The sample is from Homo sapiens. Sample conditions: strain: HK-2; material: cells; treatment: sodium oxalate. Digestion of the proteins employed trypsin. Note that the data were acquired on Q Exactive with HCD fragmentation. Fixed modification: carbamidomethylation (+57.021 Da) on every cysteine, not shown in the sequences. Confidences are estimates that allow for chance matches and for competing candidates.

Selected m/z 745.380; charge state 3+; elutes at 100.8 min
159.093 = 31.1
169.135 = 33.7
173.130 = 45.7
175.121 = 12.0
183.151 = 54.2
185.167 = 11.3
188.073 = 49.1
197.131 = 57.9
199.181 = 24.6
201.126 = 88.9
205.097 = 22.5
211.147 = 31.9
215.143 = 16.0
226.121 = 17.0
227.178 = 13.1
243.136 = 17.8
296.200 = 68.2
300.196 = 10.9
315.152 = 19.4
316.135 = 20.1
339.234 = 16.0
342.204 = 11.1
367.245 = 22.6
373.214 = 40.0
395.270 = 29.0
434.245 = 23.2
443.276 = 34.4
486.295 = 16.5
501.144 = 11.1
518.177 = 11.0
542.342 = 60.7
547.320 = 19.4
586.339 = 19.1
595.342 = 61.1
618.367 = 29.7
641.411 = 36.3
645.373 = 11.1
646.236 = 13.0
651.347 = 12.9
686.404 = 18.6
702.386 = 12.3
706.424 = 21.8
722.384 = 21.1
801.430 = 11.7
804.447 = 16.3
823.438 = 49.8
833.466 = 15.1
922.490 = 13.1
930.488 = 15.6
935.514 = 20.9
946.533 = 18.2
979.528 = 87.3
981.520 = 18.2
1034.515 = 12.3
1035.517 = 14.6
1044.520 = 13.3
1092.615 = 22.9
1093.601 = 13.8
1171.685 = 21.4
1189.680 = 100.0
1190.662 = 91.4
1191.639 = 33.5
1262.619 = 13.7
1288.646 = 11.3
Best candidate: IEEAMDGSETPQLFTVLPEK
How sure: strong
Other contenders: none
Mods: none
Chemical formula: C98H156N22O35S
Calculated mass: 2233.0824 Da
Bonds covered: 6 of 19
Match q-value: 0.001
From protein: Splicing factor 3B subunit 2 (SF3B2, Q13435)
Location: 771-790
Species: Homo sapiens
Observed mass: 2233.118 Da
Residues whose order the peaks leave open: I1-E2, E3-T10, P11-L13, T15-V16, P18-K20
Peak annotations:
* 215.143 = a2
* 243.136 = b2
* 373.214 = y3
* 486.295 = y4
* 586.339 = y10^2
* 686.404 = y6
* 833.466 = y7
* 1171.685 = y10